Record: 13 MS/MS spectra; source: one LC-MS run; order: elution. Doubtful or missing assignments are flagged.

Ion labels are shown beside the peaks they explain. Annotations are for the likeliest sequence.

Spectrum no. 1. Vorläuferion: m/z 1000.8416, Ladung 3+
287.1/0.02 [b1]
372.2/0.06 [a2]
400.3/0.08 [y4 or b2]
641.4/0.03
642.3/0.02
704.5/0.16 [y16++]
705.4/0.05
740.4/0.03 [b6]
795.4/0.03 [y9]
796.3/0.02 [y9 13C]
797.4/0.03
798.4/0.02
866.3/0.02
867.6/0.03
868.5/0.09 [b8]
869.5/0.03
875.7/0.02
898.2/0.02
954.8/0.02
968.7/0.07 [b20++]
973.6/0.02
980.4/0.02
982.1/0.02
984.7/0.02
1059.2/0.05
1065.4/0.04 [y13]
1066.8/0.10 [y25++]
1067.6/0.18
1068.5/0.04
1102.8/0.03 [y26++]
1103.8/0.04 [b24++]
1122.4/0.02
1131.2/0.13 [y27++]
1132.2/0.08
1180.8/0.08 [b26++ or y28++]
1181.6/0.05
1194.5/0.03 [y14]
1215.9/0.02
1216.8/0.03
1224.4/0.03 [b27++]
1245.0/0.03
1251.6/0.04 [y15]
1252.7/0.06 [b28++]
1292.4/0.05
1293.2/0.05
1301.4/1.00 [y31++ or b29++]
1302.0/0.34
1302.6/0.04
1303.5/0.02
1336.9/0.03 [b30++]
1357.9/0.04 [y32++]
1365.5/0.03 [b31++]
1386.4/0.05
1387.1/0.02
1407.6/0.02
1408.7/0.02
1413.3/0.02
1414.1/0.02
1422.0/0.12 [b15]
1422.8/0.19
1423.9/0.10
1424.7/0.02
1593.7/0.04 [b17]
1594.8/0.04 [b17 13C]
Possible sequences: {"[TMT6plex]-GIP[Oxidation]GAVGAP[Oxidation]GPAGASGDRGEAGAAGPSGPAGPR": "likely"}
Neutral mass: 2999.503 Da

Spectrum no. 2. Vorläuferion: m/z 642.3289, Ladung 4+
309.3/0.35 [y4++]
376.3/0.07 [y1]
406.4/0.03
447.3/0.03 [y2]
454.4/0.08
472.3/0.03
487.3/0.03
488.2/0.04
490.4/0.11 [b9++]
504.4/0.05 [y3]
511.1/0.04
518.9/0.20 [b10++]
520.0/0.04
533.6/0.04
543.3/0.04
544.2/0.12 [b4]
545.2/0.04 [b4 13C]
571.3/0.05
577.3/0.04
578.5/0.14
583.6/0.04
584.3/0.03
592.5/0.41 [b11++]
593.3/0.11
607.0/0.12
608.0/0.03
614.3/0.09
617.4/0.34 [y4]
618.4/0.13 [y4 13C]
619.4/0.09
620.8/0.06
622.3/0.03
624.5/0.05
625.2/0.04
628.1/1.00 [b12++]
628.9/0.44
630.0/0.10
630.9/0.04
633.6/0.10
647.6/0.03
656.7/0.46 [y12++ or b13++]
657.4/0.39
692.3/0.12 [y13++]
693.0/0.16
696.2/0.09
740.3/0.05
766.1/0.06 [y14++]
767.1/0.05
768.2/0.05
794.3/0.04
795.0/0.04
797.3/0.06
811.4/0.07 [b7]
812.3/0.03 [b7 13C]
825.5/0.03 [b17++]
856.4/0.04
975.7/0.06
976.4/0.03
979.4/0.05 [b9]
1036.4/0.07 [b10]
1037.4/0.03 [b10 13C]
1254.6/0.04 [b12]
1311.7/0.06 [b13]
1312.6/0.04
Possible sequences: {"[TMT6plex]-GEAGPP[Oxidation]GPAGFAGPP[Oxidation]GADGQP[Oxidation]GAK[TMT6plex]": "possible", "[TMT6plex]-GEAGPP[Oxidation]GPAGFAGP[Oxidation]PGADGQP[Oxidation]GAK[TMT6plex]": "unlikely", "[TMT6plex]-GEAGP[Oxidation]PGPAGFAGPP[Oxidation]GADGQP[Oxidation]GAK[TMT6plex]": "unlikely"}
Neutral mass: 2565.286 Da

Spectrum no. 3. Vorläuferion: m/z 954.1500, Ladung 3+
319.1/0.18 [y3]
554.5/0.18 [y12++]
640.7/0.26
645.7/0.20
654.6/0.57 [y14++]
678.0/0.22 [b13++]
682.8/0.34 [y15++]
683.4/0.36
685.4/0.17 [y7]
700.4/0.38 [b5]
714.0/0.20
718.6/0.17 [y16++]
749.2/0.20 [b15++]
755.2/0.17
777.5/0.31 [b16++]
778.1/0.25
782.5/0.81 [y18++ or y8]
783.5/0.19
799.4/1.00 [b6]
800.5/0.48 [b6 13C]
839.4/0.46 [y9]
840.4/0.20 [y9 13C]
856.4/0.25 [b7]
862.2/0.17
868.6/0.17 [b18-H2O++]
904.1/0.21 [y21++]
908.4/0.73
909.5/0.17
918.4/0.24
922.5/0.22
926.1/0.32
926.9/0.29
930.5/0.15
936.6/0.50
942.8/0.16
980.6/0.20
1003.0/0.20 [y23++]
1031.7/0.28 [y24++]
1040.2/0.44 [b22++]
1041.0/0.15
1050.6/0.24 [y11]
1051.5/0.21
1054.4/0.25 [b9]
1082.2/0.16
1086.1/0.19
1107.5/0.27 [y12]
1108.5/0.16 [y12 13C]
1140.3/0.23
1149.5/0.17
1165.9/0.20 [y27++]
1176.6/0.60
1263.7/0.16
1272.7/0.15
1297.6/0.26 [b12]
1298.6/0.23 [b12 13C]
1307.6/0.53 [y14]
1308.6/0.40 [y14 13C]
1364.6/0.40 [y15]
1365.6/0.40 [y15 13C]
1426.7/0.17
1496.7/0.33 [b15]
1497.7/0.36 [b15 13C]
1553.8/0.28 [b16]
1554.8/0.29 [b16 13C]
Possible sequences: {"[TMT6plex]-GENGIVGPTGSVGAAGP[Oxidation]SGPNGPP[Oxidation]GPVGSR": "likely"}
Neutral mass: 2859.428 Da

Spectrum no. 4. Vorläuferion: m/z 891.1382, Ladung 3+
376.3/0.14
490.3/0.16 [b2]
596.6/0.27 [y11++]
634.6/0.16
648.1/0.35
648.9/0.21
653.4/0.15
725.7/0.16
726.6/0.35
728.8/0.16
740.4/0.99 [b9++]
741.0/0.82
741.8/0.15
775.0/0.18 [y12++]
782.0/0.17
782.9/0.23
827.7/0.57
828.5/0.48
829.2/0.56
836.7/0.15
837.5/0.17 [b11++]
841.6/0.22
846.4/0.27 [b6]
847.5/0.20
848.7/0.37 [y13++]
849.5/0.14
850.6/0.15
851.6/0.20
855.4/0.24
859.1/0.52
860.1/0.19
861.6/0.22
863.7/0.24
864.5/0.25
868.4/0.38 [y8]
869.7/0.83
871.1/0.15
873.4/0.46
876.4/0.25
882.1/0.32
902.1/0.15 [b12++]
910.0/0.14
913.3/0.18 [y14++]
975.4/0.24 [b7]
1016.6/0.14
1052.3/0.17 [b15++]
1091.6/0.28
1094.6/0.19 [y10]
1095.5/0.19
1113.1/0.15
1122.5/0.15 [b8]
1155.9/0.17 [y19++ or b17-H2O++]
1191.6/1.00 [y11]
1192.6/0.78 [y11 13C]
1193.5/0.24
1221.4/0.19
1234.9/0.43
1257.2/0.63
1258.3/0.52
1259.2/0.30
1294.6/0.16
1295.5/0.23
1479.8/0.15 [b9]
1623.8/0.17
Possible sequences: {"[TMT6plex]-MEGGIEEFK[TMT6plex]PPEAQTPQAPR via the M+1 peak": "confident"}
Chemical formula: C112[13C]8H190N28[15N]2O36S
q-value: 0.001
Protein's organism: Mus musculus
Neutral mass: 2670.393 Da (M+1 peak)

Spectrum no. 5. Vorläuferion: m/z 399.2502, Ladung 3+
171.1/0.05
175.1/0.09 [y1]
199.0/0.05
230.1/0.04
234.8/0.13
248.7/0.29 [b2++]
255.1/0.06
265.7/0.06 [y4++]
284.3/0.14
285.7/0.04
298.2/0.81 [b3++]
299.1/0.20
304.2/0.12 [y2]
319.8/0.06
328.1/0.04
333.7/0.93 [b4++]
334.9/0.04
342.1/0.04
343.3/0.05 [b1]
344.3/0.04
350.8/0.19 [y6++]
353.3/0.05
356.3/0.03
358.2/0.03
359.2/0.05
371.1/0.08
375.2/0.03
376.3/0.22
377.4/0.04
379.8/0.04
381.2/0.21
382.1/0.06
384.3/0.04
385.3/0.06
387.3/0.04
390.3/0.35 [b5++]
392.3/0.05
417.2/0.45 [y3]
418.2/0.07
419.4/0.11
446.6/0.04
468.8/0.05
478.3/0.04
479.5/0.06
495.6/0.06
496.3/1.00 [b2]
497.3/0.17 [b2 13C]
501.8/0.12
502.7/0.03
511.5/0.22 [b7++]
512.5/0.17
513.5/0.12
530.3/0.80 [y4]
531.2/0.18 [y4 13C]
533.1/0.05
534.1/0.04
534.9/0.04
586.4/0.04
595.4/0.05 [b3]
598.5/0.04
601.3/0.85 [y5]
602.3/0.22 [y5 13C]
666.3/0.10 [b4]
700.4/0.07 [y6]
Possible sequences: {"[TMT6plex]-LH[Oxidation]VAILER": "likely"}
Neutral mass: 1194.729 Da

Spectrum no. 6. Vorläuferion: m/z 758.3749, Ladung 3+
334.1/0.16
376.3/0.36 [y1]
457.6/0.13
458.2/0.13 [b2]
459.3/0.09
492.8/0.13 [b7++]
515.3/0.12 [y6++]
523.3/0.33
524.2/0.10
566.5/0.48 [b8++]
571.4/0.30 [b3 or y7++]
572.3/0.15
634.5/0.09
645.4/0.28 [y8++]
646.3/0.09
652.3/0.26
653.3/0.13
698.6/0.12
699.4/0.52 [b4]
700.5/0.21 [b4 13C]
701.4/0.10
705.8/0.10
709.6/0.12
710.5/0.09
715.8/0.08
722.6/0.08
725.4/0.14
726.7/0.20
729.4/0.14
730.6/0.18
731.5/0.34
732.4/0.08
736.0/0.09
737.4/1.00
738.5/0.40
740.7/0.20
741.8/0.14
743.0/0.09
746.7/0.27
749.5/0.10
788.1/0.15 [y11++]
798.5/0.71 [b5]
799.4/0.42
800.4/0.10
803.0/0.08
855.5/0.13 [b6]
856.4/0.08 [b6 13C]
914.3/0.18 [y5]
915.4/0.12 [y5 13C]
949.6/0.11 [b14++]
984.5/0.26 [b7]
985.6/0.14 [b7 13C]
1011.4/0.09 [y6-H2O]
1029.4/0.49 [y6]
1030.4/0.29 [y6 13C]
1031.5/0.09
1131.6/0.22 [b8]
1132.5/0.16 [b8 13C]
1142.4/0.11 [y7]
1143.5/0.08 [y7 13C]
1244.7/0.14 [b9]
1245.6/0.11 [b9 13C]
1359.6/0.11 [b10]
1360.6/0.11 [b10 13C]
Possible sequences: {"[TMT6plex]-EVLQVGEM[Oxidation]IDDMEM[Dioxidation]K[TMT6plex]": "possible", "[TMT6plex]-EVLQVGEM[Oxidation]IDDM[Dioxidation]EMK[TMT6plex]": "unlikely"}
Protein's organism: Mus musculus
Neutral mass: 2272.103 Da

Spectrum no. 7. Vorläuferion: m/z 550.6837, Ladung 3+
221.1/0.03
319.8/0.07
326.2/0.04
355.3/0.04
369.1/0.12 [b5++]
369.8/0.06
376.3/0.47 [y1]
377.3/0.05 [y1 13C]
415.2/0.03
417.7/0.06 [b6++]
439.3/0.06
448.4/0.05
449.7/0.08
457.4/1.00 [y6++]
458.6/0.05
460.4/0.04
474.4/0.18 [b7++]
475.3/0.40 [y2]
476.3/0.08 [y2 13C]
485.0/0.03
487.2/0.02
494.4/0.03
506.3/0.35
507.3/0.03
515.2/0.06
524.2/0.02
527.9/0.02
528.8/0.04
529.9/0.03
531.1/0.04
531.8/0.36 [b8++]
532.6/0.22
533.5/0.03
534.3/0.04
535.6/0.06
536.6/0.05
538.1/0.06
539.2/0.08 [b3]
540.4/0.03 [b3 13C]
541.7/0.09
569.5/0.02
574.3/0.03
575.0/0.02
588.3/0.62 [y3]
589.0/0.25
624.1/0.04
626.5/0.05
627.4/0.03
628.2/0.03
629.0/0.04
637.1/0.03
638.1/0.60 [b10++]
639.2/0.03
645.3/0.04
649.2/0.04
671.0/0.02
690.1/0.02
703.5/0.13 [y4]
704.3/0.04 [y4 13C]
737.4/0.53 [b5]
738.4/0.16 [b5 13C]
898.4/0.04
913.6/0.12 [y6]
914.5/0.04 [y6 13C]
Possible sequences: {"[TMT6plex]-HTAVVPLDLVK[TMT6plex]": "confident"}
Chemical formula: C71[13C]8H134N16[15N]2O19
Protein's organism: Mus musculus
Neutral mass: 1649.029 Da

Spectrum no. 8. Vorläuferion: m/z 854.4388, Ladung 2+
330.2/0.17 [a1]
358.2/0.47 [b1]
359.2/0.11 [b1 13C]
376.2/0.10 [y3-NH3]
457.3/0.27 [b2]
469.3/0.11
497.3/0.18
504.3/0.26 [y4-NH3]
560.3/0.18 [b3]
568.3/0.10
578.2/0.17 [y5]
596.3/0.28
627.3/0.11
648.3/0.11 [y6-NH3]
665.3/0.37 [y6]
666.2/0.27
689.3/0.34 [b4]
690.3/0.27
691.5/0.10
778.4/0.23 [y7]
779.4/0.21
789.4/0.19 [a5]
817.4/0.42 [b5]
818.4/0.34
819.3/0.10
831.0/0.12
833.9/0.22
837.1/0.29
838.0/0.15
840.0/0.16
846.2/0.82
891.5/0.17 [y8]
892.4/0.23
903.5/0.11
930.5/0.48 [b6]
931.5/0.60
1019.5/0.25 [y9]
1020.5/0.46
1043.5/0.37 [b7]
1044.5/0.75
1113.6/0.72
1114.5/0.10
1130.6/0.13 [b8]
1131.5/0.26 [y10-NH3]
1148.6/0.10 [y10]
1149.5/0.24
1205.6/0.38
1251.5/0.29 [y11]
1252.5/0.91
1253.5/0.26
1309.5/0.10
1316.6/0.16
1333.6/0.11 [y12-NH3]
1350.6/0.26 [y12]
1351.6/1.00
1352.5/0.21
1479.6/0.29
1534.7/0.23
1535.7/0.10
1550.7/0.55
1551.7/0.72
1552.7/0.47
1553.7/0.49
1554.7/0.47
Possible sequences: {"[TMT6plex]-QVCEQLISGQMSR": "confident"}
Chemical formula: C67[13C]4H123N20[15N]O23S2
Protein's organism: Mus musculus
Neutral mass: 1706.863 Da

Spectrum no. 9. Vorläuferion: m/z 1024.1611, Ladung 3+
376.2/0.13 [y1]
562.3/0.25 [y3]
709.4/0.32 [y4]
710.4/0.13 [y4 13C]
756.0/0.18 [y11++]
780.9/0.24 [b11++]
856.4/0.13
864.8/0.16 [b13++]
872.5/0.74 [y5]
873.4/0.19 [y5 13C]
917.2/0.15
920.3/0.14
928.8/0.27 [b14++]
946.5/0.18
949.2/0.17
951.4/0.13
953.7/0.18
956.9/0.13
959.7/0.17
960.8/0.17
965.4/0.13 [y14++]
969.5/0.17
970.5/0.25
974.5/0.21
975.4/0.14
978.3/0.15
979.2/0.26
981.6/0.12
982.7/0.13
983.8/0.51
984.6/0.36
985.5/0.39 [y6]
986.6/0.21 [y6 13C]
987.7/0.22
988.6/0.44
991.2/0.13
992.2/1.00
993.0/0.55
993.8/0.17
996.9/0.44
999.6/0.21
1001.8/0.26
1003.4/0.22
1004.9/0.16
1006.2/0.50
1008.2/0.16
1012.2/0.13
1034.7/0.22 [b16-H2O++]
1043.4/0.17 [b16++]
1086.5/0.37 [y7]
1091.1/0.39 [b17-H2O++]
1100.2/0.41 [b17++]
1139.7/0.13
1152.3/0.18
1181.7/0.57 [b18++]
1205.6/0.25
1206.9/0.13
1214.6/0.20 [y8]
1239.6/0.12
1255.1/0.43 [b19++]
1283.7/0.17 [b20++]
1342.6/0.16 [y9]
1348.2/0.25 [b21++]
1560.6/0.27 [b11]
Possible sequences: {"[TMT6plex]-DHEDSSLQW[Dioxidation]SNPAQQTLYFGEK[TMT6plex]": "likely"}
Neutral mass: 3069.461 Da

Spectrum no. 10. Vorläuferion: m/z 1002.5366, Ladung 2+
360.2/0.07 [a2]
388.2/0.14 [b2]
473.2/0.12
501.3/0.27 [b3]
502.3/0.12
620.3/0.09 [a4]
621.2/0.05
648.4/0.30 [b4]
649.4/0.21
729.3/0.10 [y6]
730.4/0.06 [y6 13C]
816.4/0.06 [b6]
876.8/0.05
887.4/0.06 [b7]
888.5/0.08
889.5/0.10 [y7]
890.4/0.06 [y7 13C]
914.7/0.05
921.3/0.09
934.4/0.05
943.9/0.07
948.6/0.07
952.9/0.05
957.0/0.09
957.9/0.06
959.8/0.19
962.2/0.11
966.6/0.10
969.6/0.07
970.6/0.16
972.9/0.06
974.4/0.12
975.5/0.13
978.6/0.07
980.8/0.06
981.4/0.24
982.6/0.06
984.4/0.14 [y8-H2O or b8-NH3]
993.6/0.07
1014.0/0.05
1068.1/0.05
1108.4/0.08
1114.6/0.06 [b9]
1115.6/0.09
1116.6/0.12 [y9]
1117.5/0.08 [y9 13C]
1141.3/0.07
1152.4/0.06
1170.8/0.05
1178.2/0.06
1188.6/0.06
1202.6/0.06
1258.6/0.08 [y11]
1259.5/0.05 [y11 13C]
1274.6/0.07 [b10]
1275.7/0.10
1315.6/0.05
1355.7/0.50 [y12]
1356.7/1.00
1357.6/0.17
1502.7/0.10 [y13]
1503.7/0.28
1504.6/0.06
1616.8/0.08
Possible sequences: {"[TMT6plex]-SALFPAANIC[Carbamidomethyl]PQESLR via the M+1 peak": "probable"}
Chemical formula: C85[13C]4H144N23[15N]O26S
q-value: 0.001
Protein's organism: Mus musculus
Neutral mass: 2003.059 Da (M+1 peak)

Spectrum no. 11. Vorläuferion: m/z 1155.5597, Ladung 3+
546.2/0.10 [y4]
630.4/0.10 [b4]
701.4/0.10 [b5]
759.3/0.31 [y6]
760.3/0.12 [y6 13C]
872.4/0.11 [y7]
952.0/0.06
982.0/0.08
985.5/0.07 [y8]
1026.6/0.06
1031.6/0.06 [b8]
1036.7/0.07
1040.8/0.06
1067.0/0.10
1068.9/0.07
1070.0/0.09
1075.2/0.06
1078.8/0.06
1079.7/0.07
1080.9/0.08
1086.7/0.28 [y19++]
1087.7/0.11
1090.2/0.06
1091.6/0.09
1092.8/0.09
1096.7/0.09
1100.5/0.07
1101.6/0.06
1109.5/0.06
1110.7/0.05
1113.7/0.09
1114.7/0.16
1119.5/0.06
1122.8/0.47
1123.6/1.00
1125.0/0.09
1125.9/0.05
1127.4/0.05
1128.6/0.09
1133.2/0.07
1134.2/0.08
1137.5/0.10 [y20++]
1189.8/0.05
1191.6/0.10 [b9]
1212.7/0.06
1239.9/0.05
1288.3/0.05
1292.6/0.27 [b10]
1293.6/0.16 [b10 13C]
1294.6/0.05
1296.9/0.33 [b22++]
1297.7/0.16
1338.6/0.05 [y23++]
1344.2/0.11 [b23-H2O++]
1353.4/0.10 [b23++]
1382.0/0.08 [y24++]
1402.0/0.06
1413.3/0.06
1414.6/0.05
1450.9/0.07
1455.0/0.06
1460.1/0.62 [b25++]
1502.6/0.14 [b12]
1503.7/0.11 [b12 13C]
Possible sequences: {"[TMT6plex]-TSLVASQDC[Carbamidomethyl]TPLGSNMSDQEQLLNVENQR via the M+1 peak": "probable"}
Chemical formula: C138[13C]4H236N41[15N]O54S2
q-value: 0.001
Protein's organism: Mus musculus
Neutral mass: 3463.657 Da (M+1 peak)

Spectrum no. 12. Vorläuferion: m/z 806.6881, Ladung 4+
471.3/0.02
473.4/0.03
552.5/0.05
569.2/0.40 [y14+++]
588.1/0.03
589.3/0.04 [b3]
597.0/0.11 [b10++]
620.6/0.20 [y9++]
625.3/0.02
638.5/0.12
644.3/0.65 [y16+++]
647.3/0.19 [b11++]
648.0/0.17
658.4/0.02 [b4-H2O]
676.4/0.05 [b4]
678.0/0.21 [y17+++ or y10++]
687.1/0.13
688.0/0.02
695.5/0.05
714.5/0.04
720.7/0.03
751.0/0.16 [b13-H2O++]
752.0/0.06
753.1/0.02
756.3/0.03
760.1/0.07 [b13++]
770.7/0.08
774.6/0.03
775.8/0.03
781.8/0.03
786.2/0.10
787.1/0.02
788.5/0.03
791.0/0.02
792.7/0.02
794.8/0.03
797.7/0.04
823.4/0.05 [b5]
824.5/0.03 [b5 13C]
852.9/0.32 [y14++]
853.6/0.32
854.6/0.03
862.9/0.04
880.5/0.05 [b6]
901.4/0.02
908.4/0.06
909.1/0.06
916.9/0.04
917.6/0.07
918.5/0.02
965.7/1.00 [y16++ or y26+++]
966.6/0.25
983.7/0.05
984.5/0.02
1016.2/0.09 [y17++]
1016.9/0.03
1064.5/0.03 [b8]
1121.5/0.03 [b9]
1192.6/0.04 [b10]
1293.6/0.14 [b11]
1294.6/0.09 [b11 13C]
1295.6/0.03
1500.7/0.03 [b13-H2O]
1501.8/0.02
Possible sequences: {"[TMT6plex]-VM[Oxidation]LSFGPSGATPQPPGVDLPSPSRPEK[TMT6plex] via the M+1 peak": "confident"}
Chemical formula: C138[13C]8H234N34[15N]2O43S
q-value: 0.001
Protein's organism: Mus musculus
Neutral mass: 3222.723 Da (M+1 peak)

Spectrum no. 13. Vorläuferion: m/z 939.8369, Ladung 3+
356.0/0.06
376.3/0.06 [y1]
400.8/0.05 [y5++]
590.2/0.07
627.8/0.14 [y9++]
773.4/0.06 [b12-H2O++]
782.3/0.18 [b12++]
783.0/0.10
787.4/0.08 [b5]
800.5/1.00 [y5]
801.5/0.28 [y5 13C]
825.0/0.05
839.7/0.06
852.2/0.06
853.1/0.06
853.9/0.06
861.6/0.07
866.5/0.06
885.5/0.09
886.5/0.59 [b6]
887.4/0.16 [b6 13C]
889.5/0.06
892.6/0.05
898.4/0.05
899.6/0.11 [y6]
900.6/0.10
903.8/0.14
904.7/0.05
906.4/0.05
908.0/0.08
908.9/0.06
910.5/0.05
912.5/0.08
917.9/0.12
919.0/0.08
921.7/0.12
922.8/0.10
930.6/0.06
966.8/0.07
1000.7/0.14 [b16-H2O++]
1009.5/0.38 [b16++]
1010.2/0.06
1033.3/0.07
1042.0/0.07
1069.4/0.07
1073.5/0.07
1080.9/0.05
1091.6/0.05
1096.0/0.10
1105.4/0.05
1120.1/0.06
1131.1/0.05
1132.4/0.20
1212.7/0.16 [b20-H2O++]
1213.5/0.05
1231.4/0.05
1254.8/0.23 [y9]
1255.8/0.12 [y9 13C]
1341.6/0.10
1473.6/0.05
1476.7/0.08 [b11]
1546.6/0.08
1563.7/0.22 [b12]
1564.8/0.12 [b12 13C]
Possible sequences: {"[TMT6plex]-SEVELVSNNM[Oxidation]QSPEEVPITLK[TMT6plex]": "probable"}
Chemical formula: C116[13C]8H207N27[15N]2O42S
Protein's organism: Mus musculus
Neutral mass: 2816.489 Da

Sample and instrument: Source species: Mus musculus. The digestion used trypsin. Instrument and fragmentation method: Orbitrap Fusion Lumos, CID. The fragment scans are low resolution (about ±0.5 m/z).